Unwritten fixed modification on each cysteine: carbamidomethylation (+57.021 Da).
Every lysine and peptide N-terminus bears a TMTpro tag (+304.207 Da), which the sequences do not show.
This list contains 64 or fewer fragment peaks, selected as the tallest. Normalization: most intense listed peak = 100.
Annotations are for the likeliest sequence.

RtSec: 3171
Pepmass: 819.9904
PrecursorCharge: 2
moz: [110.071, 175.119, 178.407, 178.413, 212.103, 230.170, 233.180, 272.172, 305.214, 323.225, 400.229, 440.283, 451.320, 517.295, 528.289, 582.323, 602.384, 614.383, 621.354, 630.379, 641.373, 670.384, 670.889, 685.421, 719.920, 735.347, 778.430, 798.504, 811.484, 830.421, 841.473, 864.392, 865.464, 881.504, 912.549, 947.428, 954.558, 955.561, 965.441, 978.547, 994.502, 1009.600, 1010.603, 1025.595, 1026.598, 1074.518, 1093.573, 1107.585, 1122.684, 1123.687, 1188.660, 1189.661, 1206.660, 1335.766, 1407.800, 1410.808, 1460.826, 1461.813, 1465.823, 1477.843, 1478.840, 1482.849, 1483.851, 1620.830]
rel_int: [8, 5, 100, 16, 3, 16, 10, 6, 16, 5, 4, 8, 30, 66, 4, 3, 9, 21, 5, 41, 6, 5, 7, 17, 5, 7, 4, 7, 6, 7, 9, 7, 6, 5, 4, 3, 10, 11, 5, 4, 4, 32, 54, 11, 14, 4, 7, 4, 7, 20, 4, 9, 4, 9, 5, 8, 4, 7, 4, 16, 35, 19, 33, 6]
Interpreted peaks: 305.214 (tag ion); 451.320 (y1); 517.295 (b2); 602.384 (a3); 614.383 (y2); 630.379 (b3); 685.421 (y3); 798.504 (y4); 841.473 (b5); 912.549 (y5); 954.558 (b6); 955.561 (b6+i); 1009.600 (y6); 1025.595 (b7); 1122.684 (y7); 1188.660 (b8)
Ranked matches: {"PDLPNLAYK": "high"}
PTMs: only the fixed ones | Error: +1.5 ppm | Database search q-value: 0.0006 | Protein match: Palmitoyl-protein thioesterase ABHD10, mitochondrial (ABHD10, Q9NUJ1) | Location: 61-69 | Organism: Homo sapiens | Order not fixed by the main ion series: P1-D2

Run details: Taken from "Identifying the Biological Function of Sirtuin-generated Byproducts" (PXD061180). The specimen is from Homo sapiens. Digestion: trypsin. The spectra come from Orbitrap Fusion Lumos, and fragmentation was by HCD.